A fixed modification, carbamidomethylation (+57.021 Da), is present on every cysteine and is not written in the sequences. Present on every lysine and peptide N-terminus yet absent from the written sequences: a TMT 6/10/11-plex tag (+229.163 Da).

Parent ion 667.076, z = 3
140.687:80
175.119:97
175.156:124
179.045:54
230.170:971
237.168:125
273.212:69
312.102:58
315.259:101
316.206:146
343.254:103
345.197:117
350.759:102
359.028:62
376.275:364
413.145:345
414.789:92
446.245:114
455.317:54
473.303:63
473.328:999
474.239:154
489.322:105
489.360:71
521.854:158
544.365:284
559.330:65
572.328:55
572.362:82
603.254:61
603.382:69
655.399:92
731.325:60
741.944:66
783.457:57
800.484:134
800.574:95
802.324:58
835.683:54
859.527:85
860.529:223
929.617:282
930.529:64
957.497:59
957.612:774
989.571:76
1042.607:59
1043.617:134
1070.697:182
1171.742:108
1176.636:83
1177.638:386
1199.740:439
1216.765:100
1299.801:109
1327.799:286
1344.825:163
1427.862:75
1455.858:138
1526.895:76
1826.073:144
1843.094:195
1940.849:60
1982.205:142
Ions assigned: 230.170 -> tag ion; 237.168 -> y2^2; 315.259 -> a1; 343.254 -> b1; 350.759 -> b2^2; 376.275 -> y1; 414.789 -> b3^2; 455.317 -> y2-18; 473.328 -> y2; 544.365 -> y3; 655.399 -> y4-17; 783.457 -> y5-17; 800.484 -> y5; 800.574 -> a3; 929.617 -> a4; 957.612 -> b4; 1042.607 -> y7; 1070.697 -> b5; 1171.742 -> a6; 1199.740 -> b6; 1299.801 -> a7; 1327.799 -> b7; 1427.862 -> a8; 1455.858 -> b8; 1526.895 -> b9
Sequence: LKQEIEQQAPK
Match confidence: 0.99
Could also be: none close
Chemical formula: C81[13C]12H158N19[15N]3O25; Calculated monoisotopic mass: 1998.2082 Da; Intensity explained: 59%; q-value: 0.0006; Protein match: Dystonin (Dst, Q91ZU6); Observed mass: 1998.206 Da; Order not fixed by the main ion series: none

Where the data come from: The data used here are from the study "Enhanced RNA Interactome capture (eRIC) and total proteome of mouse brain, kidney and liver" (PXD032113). Sample from Mus musculus. The sample: strain: C57BL/6J; genotype: wild type. Enzyme: trypsin. Mass spectrometer: Orbitrap Fusion Lumos.